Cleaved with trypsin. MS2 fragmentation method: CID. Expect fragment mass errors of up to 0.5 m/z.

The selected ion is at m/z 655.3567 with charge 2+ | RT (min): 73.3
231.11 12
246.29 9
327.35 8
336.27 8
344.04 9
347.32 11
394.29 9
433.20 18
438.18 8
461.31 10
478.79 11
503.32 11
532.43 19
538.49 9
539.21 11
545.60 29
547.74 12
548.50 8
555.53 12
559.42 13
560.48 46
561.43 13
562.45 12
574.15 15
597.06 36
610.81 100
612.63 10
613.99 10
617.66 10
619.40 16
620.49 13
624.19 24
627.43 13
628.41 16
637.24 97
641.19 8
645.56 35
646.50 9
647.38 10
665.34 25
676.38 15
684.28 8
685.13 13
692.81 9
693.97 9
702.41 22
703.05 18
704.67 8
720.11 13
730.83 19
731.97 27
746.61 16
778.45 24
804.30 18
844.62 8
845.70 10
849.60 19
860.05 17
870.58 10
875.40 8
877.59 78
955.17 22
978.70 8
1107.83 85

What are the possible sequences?
LFAEGFLVTEIA
Assignment confidence: 99%
Alternative assignments: none in contention

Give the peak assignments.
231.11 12 n/a
246.29 9 n/a
327.35 8 n/a
336.27 8 n/a
344.04 9 n/a
347.32 11 n/a
394.29 9 n/a
433.20 18 y4
438.18 8 n/a
461.31 10 b4
478.79 11 n/a
503.32 11 n/a
532.43 19 y5
538.49 9 n/a
539.21 11 n/a
545.60 29 n/a
547.74 12 n/a
548.50 8 n/a
555.53 12 n/a
559.42 13 n/a
560.48 46 n/a
561.43 13 n/a
562.45 12 n/a
574.15 15 n/a
597.06 36 n/a
610.81 100 n/a
612.63 10 n/a
613.99 10 n/a
617.66 10 n/a
619.40 16 n/a
620.49 13 n/a
624.19 24 n/a
627.43 13 y6-H2O
628.41 16 n/a
637.24 97 n/a
641.19 8 n/a
645.56 35 y6
646.50 9 n/a
647.38 10 n/a
665.34 25 b6
676.38 15 n/a
684.28 8 n/a
685.13 13 n/a
692.81 9 n/a
693.97 9 n/a
702.41 22 n/a
703.05 18 n/a
704.67 8 n/a
720.11 13 n/a
730.83 19 n/a
731.97 27 n/a
746.61 16 n/a
778.45 24 b7
804.30 18 n/a
844.62 8 n/a
845.70 10 n/a
849.60 19 y8
860.05 17 n/a
870.58 10 n/a
875.40 8 n/a
877.59 78 b8
955.17 22 n/a
978.70 8 n/a
1107.83 85 b10

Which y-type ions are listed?
y4, y5, y6 and y8.

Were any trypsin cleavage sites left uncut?
No site was missed.

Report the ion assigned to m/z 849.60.
m/z: 849.60 | Ion: y8 | Description: the last 8 residues (GFLVTEIA), charge 1+

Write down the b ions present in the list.
b4, b6, b7, b8 and b10.